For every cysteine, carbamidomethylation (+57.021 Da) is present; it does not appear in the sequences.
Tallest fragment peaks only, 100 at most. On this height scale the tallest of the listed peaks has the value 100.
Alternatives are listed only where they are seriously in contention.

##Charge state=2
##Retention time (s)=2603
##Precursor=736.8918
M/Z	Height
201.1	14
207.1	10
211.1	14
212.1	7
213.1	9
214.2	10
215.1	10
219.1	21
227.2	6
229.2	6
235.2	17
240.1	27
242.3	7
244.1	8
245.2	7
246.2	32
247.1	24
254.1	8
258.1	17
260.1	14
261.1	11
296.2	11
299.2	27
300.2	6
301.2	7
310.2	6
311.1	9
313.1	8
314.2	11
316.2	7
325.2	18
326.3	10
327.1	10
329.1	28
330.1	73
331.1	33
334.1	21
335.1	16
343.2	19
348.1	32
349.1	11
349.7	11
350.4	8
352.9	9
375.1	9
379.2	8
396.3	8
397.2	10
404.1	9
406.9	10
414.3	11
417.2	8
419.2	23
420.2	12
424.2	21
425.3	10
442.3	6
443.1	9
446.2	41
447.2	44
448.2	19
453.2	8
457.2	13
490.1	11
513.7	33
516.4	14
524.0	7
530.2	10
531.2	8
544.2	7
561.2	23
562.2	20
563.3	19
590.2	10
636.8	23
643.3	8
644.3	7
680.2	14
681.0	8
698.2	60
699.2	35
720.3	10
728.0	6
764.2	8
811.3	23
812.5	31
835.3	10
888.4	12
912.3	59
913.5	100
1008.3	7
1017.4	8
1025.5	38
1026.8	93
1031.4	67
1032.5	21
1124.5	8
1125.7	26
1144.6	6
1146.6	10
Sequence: GTVALPVASSWGEAK (95%)
Calculated mass: 1471.7671 Da
Matched intensity: 16%
Backbone bonds with an ion: 7 of 14
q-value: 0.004
From protein: Phage-like element PBSX protein XkdK (xkdK, P54331)
Protein positions: 35-49
Precursor neutral mass: 1471.769 Da
Order not fixed by the main ion series: G1-V3, P6-V7, G12-K15
Matched peaks: {"404.1": "y4", "590.2": "y5", "764.2": "y7", "835.3": "y8", "1031.4": "y10", "516.4": "y10++", "1144.6": "y11", "258.1": "b3", "329.1": "b4", "442.3": "b5", "201.1": "y2-NH3", "240.1": "b3-H2O", "311.1": "b4-H2O", "424.2": "b5-H2O", "301.2": "a4", "414.3": "a5", "728.0": "prec-H2O++", "1032.5": "y10 13C"}

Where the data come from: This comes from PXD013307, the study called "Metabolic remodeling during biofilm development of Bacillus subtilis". Organism: Bacillus subtilis subsp. subtilis NCIB 3610 = ATCC 6051 = DSM 10. Conditions of this sample: strain: NCIB 3610; material: pellicle biofilm cells; time: 28 h. Digested with trypsin. Tandem mass spectra were obtained by HCD. The fragment scans are low resolution (about ±0.5 m/z).